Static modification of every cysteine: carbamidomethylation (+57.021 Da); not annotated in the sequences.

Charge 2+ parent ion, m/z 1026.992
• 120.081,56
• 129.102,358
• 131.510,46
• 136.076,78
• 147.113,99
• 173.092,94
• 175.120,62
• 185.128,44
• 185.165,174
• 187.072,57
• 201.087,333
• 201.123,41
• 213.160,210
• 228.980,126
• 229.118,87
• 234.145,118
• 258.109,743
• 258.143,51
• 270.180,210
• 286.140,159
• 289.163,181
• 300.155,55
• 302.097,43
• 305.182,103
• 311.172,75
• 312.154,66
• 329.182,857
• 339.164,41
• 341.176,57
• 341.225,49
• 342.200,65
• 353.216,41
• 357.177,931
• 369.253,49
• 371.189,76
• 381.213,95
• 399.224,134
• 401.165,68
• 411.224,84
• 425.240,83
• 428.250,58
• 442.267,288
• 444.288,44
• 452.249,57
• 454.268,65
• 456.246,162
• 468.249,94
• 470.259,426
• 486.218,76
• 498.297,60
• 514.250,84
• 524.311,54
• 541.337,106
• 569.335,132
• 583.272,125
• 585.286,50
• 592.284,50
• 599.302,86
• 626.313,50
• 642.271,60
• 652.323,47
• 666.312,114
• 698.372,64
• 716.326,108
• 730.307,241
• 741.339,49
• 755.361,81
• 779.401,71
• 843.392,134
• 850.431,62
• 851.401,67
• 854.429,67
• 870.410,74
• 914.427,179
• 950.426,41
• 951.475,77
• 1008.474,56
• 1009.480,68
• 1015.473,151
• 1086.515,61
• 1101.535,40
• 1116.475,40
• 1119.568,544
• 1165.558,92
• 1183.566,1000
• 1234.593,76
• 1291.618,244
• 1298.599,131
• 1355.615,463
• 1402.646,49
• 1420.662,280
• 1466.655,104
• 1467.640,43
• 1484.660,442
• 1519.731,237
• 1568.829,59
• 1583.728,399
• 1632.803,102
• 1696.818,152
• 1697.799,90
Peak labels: y1-H2O (129.102), immonium Y (136.076), y1 (147.113), a2 (173.092), internal AI (185.128), internal VI-CO (185.165), internal EG (187.072), b2 (201.087), internal VE-CO (201.123), internal VI (213.160), internal VE (229.118), y2 (234.145), b3 (258.109), internal GVI (270.180), internal EGV (286.140), internal EGD (302.097), y3 (305.182), a4 (329.182), b4-H2O (339.164), internal IVE (342.200), b4 (357.177), internal GVIV (369.253), internal EGVI (399.224), internal VEGD (401.165), a5 (442.267), b5-H2O (452.249), internal PATAI (454.268), y4 (468.249), b5 (470.259), a6 (541.337), b6 (569.335), y5 (583.272), y11++ (592.284), y6-CH4SO (666.312), b7 (698.372), y6 (730.307), y7 (843.392), y8-CH4SO (850.431), y8 (914.427), y9-CH4SO (951.475), y9 (1015.473), y10 (1086.515), y11-CH4SO (1119.568), y11-H2O (1165.558), y11 (1183.566), y12-CH4SO (1234.593), y13-CH4SO (1291.618), y12 (1298.599), y13 (1355.615), y14-CH4SO (1420.662), y14-H2O (1466.655), y14-NH3 (1467.640), y14 (1484.660), y15-CH4SO (1519.731), y15 (1583.728), y16-CH4SO (1632.803), y16 (1696.818)
Potential peptides:
1. AEGVIVEGDPATAIM(ox)DYASK 0.99
Modified residues: oxidation on M15
Bonds covered: 18 of 19
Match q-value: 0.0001
Precursor neutral mass: 2051.969 Da

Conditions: Sample conditions: organism: Metallosphaera javensis; material: whole cells; treatment: none (host monoculture). The proteins had been digested by trypsin. Measured on Orbitrap Exploris 480 (HCD).